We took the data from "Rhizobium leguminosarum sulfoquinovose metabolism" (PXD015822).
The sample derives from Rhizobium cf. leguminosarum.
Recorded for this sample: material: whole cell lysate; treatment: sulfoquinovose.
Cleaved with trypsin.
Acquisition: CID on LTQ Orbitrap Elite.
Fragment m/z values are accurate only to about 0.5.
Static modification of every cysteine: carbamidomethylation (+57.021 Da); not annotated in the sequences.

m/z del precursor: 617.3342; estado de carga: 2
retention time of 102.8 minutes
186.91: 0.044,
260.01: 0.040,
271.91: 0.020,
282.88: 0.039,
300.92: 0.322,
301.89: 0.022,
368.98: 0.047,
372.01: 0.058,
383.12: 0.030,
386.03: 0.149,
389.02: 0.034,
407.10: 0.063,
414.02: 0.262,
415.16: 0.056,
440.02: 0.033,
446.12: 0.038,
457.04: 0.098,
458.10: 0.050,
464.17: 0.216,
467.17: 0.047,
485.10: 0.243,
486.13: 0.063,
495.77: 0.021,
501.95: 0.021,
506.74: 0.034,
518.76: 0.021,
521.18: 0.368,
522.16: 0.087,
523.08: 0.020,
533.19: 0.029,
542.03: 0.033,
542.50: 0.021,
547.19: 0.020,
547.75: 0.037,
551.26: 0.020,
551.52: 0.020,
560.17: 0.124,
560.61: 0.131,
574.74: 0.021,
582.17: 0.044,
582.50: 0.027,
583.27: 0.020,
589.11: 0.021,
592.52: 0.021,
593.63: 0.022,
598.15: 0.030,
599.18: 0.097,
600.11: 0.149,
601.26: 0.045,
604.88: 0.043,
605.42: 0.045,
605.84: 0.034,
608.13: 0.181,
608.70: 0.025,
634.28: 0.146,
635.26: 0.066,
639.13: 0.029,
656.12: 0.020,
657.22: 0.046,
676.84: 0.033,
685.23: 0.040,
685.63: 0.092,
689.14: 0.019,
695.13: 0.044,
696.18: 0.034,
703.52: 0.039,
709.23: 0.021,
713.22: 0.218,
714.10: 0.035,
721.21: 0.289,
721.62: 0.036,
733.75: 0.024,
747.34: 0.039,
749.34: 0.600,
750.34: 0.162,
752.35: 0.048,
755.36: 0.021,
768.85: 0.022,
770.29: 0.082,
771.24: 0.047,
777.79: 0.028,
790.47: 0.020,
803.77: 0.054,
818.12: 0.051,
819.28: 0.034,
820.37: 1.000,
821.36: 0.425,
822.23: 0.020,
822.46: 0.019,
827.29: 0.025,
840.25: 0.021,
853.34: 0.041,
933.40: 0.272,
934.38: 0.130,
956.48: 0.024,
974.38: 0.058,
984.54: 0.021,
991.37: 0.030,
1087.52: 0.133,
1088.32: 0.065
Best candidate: GGWLADIGGFLK, 99%
Modifications: none; Chemical formula: C59H88N14O15; Calculated monoisotopic mass: 1232.6554 Da; Precursor mass error: -1.2 ppm; Share of listed intensity explained: 70%; Bonds covered: 10 of 11; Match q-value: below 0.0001
Fragment assignments:
260.01,y(2)
407.10,y(3)
464.17,y(4)
521.18,y(5)
634.28,y(6)
749.34,y(7)
820.37,y(8)
933.40,y(9)
560.17,y(10)++
300.92,b(3)
414.02,b(4)
485.10,b(5)
600.11,b(6)
713.22,b(7)
770.29,b(8)
827.29,b(9)
974.38,b(10)
1087.52,b(11)
446.12,y(4)-H2O
582.17,b(6)-H2O
386.03,a(4)
457.04,a(5)
608.13,parent-H2O++
415.16,b(4) 13C
486.13,b(5) 13C
522.16,y(5) 13C
601.26,b(6) 13C
635.26,y(6) 13C
714.10,b(7) 13C
750.34,y(7) 13C
771.24,b(8) 13C
821.36,y(8) 13C
934.38,y(9) 13C
1088.32,b(11) 13C